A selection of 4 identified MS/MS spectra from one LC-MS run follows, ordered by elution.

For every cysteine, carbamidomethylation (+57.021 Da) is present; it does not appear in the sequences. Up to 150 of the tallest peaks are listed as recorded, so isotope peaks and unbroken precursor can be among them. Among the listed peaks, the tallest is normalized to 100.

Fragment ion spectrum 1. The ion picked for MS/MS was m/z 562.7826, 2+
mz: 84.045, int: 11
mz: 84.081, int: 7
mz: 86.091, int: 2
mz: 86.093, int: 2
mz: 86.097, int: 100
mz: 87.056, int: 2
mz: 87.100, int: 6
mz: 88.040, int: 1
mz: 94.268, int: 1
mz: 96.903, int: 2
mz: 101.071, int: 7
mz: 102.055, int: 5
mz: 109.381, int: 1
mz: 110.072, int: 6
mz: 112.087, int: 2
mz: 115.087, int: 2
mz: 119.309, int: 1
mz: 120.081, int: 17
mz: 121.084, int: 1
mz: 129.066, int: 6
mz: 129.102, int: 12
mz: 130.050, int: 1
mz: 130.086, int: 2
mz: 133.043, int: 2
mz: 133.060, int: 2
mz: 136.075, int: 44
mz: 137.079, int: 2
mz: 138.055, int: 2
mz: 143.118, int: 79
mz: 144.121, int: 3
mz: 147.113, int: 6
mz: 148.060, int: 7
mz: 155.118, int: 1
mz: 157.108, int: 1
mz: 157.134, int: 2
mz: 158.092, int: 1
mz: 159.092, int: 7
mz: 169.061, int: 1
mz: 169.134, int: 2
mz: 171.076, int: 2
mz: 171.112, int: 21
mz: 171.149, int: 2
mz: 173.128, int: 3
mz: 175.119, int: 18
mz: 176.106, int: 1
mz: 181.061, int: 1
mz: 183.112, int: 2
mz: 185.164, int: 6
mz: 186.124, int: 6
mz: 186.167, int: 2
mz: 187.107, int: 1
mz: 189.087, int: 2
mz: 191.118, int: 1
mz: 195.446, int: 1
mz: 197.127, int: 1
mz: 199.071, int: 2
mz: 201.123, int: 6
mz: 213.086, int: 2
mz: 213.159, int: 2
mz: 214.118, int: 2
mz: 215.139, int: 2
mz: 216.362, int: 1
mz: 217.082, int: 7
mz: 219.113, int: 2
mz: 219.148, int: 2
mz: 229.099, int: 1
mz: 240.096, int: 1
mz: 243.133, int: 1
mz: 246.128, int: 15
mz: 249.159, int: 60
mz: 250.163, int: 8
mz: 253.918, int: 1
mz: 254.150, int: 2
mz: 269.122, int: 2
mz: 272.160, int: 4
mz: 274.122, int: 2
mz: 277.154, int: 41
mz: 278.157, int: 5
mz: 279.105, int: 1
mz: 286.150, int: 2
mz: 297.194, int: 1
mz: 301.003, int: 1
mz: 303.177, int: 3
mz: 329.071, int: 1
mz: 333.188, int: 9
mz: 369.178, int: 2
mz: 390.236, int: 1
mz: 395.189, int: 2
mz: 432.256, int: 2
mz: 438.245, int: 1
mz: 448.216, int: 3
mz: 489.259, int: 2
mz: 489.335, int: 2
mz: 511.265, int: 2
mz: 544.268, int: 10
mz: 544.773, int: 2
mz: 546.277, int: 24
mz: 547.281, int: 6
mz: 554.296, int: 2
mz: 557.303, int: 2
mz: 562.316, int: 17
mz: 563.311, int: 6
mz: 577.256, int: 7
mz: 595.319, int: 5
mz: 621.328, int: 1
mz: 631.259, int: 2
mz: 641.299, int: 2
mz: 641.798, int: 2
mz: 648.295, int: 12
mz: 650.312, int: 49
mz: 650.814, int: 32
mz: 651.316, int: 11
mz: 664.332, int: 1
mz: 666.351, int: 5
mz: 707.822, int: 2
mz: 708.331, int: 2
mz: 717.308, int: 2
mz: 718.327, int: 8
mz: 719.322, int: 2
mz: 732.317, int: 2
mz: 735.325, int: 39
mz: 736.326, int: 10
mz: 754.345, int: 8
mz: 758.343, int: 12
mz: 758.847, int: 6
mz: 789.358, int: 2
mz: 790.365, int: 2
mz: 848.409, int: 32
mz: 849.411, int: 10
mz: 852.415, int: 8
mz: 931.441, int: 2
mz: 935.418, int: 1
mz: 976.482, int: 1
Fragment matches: [(175.12, "y1 +R"), (333.19, "y3 +AS"), (448.22, "y4 +D"), (577.26, "y5 +E"), (648.30, "y6 +A"), (735.33, "y7 +S"), (848.41, "y8 +I"), (277.15, "b2 +LY"), (390.24, "b3 +I"), (157.11, "y1-18"), (158.09, "y1-17"), (717.31, "y7-18"), (249.16, "a2"), (173.13, "internal-IS-28"), (183.11, "internal-IS-18"), (201.12, "internal-IS"), (254.15, "internal-ISA-18"), (272.16, "internal-ISA"), (84.05, "E-18 immonium"), (86.10, "L/I immonium"), (88.04, "D immonium"), (102.06, "E immonium"), (112.09, "R-17 immonium"), (136.08, "Y immonium"), (87.10, "L/I immonium M+1"), (137.08, "Y immonium M+1"), (250.16, "a2 M+1"), (278.16, "b2 M+1"), (736.33, "y7 M+1"), (849.41, "y8 M+1")]
Best candidate: LYISAEDASR - 0.99

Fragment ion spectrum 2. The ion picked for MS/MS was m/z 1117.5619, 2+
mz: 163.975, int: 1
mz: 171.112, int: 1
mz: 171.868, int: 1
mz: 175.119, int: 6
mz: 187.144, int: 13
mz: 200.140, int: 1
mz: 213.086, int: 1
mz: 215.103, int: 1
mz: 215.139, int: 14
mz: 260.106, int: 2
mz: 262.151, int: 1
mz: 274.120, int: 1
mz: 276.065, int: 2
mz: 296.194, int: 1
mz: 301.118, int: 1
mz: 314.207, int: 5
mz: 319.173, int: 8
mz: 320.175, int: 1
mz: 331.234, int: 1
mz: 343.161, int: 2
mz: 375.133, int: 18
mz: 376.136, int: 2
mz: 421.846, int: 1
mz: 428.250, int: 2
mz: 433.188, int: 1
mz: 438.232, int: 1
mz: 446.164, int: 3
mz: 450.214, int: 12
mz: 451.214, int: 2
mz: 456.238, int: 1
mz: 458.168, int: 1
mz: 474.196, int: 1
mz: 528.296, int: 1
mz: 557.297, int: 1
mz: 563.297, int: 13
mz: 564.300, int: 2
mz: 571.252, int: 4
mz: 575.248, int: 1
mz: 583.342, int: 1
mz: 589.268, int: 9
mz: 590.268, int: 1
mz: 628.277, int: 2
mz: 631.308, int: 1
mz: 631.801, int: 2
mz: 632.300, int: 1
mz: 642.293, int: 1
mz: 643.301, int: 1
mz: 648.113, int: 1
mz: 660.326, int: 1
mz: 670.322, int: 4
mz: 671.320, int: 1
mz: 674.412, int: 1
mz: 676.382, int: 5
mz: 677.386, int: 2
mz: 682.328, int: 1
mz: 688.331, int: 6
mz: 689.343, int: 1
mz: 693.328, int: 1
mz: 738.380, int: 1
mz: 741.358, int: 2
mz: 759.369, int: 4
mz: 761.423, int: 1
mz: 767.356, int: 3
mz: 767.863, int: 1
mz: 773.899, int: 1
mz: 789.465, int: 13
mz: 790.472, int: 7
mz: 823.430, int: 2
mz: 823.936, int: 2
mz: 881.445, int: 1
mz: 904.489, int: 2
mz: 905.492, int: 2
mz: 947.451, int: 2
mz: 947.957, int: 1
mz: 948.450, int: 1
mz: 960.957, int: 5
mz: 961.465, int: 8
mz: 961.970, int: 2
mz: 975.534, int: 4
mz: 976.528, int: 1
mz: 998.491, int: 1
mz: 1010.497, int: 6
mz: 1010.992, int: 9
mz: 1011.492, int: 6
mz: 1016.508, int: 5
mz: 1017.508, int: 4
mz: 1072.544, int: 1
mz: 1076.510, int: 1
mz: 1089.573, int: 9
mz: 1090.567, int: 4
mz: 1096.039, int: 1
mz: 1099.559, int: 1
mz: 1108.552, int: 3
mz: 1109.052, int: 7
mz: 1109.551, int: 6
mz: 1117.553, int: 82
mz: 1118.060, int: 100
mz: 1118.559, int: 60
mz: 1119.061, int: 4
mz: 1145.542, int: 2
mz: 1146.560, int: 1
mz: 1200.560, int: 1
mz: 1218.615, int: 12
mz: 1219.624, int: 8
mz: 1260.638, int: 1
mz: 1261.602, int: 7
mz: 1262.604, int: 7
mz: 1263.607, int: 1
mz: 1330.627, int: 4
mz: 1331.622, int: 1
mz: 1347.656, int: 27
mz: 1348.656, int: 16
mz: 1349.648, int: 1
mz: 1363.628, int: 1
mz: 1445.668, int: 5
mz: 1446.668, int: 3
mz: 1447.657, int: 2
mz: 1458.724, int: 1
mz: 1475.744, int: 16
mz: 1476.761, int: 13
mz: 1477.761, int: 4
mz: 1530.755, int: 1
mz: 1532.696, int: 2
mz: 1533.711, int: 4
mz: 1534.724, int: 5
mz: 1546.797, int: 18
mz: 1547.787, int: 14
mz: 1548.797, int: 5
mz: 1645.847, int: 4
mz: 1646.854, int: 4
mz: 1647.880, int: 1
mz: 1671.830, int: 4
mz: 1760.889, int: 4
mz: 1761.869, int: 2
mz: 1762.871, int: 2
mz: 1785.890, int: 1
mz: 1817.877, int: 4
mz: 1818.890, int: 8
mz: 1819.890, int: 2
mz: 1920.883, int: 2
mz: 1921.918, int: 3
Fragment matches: [(175.12, "y1 +R"), (262.15, "y2 +S"), (319.17, "y3 +G"), (450.21, "y4 +M"), (563.30, "y5 +I"), (676.38, "y6 +I"), (789.47, "y7 +L"), (904.49, "y8 +D"), (975.53, "y9 +A"), (1089.57, "y10 +N"), (1218.62, "y11 +E"), (1347.66, "y12 +E"), (1475.74, "y13 +K"), (738.38, "y13^2"), (1546.80, "y14 +A"), (773.90, "y14^2"), (1645.85, "y15 +V"), (823.43, "y15^2"), (1760.89, "y16 +D"), (960.96, "y17^2 +C"), (1010.50, "y18^2 +V"), (215.14, "b2 +TI"), (314.21, "b3 +V"), (589.27, "b5 +CD"), (688.33, "b6 +V"), (759.37, "b7 +A"), (1016.51, "b9 +KE"), (1145.54, "b10 +E"), (1330.63, "b12 +NA"), (1445.67, "b13 +D"), (1671.83, "b15 +LI"), (433.19, "y4-17"), (1072.54, "y10-17"), (1458.72, "y13-17"), (296.19, "b3-18"), (571.25, "b5-18"), (670.32, "b6-18"), (741.36, "b7-18"), (998.49, "b9-18"), (187.14, "a2"), (1117.55, "a10"), (1108.55, "p-18^2"), (1109.05, "p-17^2"), (171.11, "internal-VA"), (200.14, "internal-AK"), (215.10, "internal-DV"), (260.11, "internal-VC"), (276.07, "internal-CD"), (375.13, "internal-VCD"), (428.25, "internal-VAKE"), (320.18, "y3 M+1"), (376.14, "internal-VCD M+1"), (451.21, "y4 M+1"), (564.30, "y5 M+1"), (590.27, "b5 M+1"), (671.32, "b6-18 M+1"), (677.39, "y6 M+1"), (790.47, "y7 M+1"), (823.94, "y15^2 M+1"), (905.49, "y8 M+1"), (961.47, "y17^2 M+1"), (961.97, "y17^2 M+2"), (1010.99, "y18^2 M+1"), (1011.49, "y18^2 M+2"), (1017.51, "b9 M+1"), (1090.57, "y10 M+1"), (1109.55, "p-17^2 M+1"), (1118.56, "a10 M+1"), (1219.62, "y11 M+1"), (1331.62, "b12 M+1"), (1348.66, "y12 M+1"), (1349.65, "y12 M+2"), (1446.67, "b13 M+1"), (1547.79, "y14 M+1"), (1548.80, "y14 M+2"), (1646.85, "y15 M+1")]
Best candidate: TIVCDVAKEENADLIIMGSR - 0.99

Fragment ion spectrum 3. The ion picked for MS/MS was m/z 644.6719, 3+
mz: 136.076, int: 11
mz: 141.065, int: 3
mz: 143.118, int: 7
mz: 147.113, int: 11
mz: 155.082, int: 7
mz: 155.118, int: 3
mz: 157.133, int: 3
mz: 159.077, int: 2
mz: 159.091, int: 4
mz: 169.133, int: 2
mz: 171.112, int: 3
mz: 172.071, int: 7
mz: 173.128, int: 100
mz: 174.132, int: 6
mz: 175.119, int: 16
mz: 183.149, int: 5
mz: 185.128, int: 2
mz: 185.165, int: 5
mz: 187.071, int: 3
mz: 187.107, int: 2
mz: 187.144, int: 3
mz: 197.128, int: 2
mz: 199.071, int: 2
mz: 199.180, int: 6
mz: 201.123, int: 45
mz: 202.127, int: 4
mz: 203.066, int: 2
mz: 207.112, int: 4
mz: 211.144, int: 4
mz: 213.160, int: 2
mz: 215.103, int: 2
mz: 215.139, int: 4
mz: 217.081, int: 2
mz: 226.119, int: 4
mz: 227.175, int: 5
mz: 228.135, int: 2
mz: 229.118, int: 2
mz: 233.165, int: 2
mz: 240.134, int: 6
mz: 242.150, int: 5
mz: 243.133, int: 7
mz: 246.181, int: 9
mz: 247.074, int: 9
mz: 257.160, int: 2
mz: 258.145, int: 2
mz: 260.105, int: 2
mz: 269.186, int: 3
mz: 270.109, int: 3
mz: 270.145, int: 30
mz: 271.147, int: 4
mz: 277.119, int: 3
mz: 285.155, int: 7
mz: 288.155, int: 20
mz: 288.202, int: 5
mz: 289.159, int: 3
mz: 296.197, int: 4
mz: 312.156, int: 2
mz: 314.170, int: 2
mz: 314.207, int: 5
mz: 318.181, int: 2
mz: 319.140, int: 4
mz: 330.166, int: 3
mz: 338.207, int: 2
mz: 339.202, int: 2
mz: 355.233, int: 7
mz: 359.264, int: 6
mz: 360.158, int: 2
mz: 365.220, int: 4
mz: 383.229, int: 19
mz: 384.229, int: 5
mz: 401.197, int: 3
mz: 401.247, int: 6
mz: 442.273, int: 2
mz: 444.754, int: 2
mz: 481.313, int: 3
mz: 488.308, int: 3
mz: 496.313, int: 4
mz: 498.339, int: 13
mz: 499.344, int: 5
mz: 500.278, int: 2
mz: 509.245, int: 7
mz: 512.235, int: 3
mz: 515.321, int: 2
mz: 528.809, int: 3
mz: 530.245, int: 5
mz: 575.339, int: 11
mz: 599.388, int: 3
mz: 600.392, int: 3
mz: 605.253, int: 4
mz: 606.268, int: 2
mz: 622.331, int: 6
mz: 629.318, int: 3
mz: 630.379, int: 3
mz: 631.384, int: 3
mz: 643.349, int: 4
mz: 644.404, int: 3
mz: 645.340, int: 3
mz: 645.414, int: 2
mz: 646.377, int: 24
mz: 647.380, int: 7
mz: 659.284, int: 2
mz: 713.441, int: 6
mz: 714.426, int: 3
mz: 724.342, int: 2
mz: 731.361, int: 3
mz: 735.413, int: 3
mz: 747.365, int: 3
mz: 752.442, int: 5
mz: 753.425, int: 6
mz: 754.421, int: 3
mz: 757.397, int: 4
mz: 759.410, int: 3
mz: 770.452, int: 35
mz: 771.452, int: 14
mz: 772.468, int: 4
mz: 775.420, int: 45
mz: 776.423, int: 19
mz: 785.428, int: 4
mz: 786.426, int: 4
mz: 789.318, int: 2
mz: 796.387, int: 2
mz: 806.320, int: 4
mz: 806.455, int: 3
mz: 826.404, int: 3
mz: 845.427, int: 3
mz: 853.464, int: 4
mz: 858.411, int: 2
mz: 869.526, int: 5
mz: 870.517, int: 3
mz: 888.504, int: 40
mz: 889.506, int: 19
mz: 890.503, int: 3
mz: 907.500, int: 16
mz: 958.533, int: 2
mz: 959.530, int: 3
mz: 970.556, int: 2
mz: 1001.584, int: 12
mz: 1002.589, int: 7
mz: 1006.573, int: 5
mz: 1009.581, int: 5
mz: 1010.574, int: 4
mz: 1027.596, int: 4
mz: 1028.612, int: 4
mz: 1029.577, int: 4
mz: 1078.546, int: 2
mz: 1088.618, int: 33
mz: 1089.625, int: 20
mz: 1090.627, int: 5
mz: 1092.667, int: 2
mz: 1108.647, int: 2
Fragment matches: [(175.12, "y1 +R"), (288.20, "y2 +I"), (498.34, "y4 +PL"), (599.39, "y5 +T"), (770.45, "y7 +GN"), (869.53, "y8 +V"), (970.56, "y9 +T"), (1027.60, "y10 +G"), (247.07, "b2 +MD"), (360.16, "b3 +I"), (659.28, "b6 +QNG"), (481.31, "y4-17"), (752.44, "y7-18"), (753.43, "y7-17"), (1009.58, "y10-18"), (1108.65, "y11-18"), (789.32, "b7-17"), (499.34, "y4 M+1"), (754.42, "y7-17 M+1"), (771.45, "y7 M+1")]
Best candidate: MDIQNGFVGTVGNTPLIR - 0.90
Probably mixed in: SLSLLEASELVK, charge 2, m/z 644.87; its peaks: y1 147.11, b2 201.12, y2 246.18, b3 288.16, y3 359.26, y4 488.31, y5 575.34, y6 646.38, y7 775.42, y8 888.50, y9 1001.58, y10 1088.62

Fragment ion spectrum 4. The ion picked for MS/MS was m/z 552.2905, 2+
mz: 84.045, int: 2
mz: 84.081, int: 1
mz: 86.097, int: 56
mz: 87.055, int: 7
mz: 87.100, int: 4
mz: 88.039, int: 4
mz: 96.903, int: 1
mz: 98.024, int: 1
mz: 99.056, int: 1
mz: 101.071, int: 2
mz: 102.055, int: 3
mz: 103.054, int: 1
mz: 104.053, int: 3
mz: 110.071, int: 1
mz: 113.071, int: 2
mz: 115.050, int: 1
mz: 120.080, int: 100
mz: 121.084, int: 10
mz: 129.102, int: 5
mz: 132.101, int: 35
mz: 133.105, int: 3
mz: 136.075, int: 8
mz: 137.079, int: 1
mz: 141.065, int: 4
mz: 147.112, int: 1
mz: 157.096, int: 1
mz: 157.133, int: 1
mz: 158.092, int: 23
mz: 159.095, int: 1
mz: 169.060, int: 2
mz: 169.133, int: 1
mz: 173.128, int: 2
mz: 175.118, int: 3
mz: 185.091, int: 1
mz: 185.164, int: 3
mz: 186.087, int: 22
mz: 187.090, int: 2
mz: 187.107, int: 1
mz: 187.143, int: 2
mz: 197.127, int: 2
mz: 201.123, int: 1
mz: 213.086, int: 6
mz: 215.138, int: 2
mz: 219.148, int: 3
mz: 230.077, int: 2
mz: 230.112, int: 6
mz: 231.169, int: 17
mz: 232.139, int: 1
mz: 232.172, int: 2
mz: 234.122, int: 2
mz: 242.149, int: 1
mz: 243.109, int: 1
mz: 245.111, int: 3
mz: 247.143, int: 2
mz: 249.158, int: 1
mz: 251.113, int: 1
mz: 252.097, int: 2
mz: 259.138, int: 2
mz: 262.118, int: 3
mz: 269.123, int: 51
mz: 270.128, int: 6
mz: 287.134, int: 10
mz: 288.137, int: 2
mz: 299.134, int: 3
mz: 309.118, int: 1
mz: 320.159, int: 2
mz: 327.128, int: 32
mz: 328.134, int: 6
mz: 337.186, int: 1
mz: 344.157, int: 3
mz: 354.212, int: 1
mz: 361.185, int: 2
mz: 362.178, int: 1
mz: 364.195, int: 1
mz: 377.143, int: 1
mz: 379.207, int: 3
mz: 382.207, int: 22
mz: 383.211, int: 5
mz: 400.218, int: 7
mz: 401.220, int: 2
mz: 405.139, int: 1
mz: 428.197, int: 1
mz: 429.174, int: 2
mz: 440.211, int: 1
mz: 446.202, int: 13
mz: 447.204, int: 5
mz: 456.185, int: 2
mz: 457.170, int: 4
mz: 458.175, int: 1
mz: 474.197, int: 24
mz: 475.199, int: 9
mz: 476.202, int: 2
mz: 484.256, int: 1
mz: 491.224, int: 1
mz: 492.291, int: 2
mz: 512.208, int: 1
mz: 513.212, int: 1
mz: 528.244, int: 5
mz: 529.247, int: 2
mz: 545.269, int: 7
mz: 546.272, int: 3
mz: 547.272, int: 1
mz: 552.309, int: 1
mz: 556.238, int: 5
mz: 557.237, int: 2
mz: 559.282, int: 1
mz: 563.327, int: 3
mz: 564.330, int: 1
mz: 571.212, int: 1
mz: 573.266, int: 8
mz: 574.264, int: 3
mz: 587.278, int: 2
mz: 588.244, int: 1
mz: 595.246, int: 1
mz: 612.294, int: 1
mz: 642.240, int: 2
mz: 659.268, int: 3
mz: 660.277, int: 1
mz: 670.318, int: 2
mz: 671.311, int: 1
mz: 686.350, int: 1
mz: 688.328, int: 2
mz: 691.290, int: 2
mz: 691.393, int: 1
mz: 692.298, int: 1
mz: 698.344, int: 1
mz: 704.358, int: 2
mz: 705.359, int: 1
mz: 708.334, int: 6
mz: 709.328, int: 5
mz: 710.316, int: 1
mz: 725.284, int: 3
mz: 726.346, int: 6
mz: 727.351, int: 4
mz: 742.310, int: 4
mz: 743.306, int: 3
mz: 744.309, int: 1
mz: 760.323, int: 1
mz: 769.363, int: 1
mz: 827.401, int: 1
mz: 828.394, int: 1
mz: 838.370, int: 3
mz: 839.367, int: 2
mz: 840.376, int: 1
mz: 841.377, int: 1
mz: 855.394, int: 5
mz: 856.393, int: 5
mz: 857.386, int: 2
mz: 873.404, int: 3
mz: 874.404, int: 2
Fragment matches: [(132.10, "y1 +I"), (231.17, "y2 +V"), (704.36, "y6"), (186.09, "b2 +NA"), (287.13, "b3 +T"), (400.22, "b4 +I"), (612.29, "b6 +PD"), (726.35, "b7 +N"), (873.40, "b8 +F"), (686.35, "y6-18"), (169.06, "b2-17"), (269.12, "b3-18"), (382.21, "b4-18"), (708.33, "b7-18"), (855.39, "b8-18"), (87.06, "a1"), (158.09, "a2"), (259.14, "a3"), (698.34, "a7"), (185.09, "internal-PD-28"), (187.14, "internal-TI-28"), (197.13, "internal-TI-18"), (213.09, "internal-PD"), (215.14, "internal-TI"), (219.15, "internal-FV-28"), (230.08, "internal-DN"), (234.12, "internal-NF-28"), (247.14, "internal-FV"), (262.12, "internal-NF"), (327.13, "internal-PDN"), (361.19, "internal-NFV"), (377.14, "internal-DNF"), (440.21, "internal-IPDN"), (474.20, "internal-PDNF"), (573.27, "internal-PDNFV"), (86.10, "L/I immonium"), (88.04, "D immonium"), (120.08, "F immonium"), (87.10, "L/I immonium M+1"), (121.08, "F immonium M+1"), (133.11, "y1 M+1"), (159.10, "a2 M+1"), (187.09, "b2 M+1"), (232.17, "y2 M+1"), (270.13, "b3-18 M+1"), (288.14, "b3 M+1"), (328.13, "internal-PDN M+1"), (383.21, "b4-18 M+1"), (401.22, "b4 M+1"), (475.20, "internal-PDNF M+1"), (476.20, "internal-PDNF M+2"), (574.26, "internal-PDNFV M+1"), (705.36, "y6 M+1"), (727.35, "b7 M+1"), (856.39, "b8-18 M+1"), (874.40, "b8 M+1")]
Best candidate: NATIPDNFVI - 0.99

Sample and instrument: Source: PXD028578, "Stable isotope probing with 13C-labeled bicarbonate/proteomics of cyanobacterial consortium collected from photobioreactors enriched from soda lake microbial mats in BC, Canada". Peptides were produced with trypsin as the protease. Mass spectrometer Q Exactive, fragmentation HCD.